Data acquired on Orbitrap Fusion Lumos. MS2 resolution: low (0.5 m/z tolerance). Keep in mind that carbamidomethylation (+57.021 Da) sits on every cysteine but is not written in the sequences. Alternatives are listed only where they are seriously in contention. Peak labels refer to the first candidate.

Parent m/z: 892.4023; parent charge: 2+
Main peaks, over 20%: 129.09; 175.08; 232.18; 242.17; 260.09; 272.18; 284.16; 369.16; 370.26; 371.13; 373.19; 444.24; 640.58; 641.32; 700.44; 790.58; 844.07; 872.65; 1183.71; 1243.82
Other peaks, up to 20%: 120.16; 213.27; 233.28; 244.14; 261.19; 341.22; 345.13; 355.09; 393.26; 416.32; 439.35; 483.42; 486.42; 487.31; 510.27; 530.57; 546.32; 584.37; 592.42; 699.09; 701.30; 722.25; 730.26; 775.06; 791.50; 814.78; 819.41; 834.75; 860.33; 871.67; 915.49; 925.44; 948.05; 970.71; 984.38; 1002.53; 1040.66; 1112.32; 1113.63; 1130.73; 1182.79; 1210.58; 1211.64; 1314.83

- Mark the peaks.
  y1 = 175.08, a2 = 232.18, b2-H2O = 242.17, b2 = 260.09, y2-H2O = 272.18, a3 = 345.13, b3-H2O = 355.09, b3 = 373.19, a4 = 416.32, b4 = 444.24, y4 = 584.37, y5 = 699.09, y6-H3PO4 = 700.44

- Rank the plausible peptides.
  CVIALQEGDVDT[Phospho]LDR - almost certain, 99%